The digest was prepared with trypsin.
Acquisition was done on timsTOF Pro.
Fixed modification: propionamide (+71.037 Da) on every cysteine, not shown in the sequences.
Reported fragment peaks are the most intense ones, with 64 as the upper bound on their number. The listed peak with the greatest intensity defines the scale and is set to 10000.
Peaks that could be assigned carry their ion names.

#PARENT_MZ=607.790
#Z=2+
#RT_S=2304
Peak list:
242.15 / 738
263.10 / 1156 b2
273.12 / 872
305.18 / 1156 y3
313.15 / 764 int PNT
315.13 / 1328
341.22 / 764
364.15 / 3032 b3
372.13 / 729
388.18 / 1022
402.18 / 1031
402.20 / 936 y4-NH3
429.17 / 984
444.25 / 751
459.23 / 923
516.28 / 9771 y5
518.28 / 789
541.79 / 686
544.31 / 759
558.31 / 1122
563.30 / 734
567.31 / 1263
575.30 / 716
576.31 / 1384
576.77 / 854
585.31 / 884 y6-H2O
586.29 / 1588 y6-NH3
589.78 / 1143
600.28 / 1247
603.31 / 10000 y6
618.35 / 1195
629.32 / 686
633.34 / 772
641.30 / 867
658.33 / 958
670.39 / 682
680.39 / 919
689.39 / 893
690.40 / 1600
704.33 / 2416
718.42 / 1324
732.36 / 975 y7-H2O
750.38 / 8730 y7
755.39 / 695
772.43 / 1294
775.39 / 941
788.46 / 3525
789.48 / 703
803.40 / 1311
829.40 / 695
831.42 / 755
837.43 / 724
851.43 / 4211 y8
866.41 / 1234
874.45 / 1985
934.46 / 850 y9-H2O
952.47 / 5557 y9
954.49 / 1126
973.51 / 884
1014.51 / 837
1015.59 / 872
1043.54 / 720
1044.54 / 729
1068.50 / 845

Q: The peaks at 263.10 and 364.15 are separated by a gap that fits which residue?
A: Delta = 101.05; match: threonine (T) (residue mass 101.05).

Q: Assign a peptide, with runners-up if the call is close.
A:
1. FDTTFSPNTGK [99%]